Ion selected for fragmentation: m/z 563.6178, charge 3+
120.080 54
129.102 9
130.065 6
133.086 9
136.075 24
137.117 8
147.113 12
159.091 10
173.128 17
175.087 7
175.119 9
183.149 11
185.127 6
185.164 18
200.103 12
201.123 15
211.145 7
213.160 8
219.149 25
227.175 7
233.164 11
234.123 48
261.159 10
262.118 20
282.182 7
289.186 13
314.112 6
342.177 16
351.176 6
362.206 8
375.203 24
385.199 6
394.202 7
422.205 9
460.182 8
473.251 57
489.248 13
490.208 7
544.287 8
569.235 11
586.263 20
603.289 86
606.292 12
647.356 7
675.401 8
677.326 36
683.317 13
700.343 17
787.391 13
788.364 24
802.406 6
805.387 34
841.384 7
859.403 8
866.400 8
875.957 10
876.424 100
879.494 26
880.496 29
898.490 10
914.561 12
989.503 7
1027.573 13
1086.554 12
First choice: NFINNPLAQADW[Oxidation]AAK
Confidence in the match: 75%
Matched peaks: 120.080 [immonium F] | 129.102 [y1-18] | 147.113 [y1] | 159.091 [immonium W] | 183.149 [internal PL-28] | 185.127 [internal LA] | 200.103 [internal AQ] | 201.123 [y2-17] | 211.145 [internal PL] | 233.164 [internal FI-28] | 234.123 [a2] | 261.159 [internal FI] | 262.118 [b2] | 282.182 [internal PLA] | 289.186 [y3] | 342.177 [internal INN] | 375.203 [b3] | 460.182 [internal ADW[Oxidation]A] | 473.251 [y4-18] | 489.248 [b4] | 586.263 [b5-17] | 603.289 [b5] | 606.292 [y5] | 677.326 [y6] | 683.317 [b6-17] | 700.343 [b6] | 788.364 [y7-17] | 805.387 [y7] | 859.403 [y8-17] | 876.424 [y8] | 989.503 [y9] | 1086.554 [y10]

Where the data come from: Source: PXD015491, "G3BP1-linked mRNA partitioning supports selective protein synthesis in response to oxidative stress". Organism of origin: Homo sapiens. The sample: strain: PC-3; material: cells; extract: streptavidin pull-down of APEX-biotinylated proteins; silac mix: light empty-vector APEX control and heavy APEX-G3BP1. Proteolytic enzyme: trypsin. Data were collected with HCD fragmentation on Orbitrap Fusion Lumos.